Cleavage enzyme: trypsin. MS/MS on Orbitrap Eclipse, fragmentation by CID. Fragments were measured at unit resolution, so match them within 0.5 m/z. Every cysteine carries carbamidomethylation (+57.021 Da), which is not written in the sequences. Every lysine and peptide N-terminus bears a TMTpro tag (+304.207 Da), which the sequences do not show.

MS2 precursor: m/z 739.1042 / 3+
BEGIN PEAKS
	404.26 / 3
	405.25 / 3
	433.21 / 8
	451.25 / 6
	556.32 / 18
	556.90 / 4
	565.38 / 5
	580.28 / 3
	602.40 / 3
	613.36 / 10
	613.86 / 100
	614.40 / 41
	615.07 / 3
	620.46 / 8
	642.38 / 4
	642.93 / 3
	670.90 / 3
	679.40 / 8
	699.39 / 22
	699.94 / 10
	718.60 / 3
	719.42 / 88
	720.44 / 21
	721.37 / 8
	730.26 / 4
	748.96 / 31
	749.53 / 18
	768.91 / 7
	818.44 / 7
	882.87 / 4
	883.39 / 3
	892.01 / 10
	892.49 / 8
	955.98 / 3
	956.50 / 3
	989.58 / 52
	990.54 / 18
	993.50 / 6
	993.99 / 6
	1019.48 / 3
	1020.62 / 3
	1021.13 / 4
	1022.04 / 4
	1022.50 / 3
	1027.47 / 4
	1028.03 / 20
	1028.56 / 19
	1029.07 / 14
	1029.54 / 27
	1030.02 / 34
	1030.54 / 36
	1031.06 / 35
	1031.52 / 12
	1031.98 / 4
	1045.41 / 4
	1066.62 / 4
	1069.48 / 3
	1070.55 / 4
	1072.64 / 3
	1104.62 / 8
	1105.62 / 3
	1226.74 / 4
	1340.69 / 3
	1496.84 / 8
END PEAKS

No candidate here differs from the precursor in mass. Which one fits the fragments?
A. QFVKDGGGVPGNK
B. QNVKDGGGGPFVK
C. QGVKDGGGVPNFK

A (QFVKDGGGVPGNK). In terms of matched b and y ions, the counts are 21 for A, 5 for B and 7 for C.

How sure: high
Fragment matches:
m/z 433.21: b_1
m/z 451.25: y_1
m/z 556.32: b_4(2+)
m/z 565.38: y_2
m/z 580.28: b_2
m/z 613.86: b_5(2+)
m/z 642.38: b_6(2+)
m/z 670.90: b_7(2+)
m/z 679.40: b_3
m/z 699.39: b_8(2+)
m/z 719.42: y_4
m/z 720.44: y_4 isotope
m/z 748.96: b_9(2+)
m/z 768.91: y_10(2+)
m/z 892.01: y_12(2+)
m/z 989.58: y_8
m/z 990.54: y_8 isotope
m/z 1104.62: y_9
m/z 1105.62: y_9 isotope
m/z 1226.74: b_5
m/z 1340.69: b_7
m/z 1496.84: b_9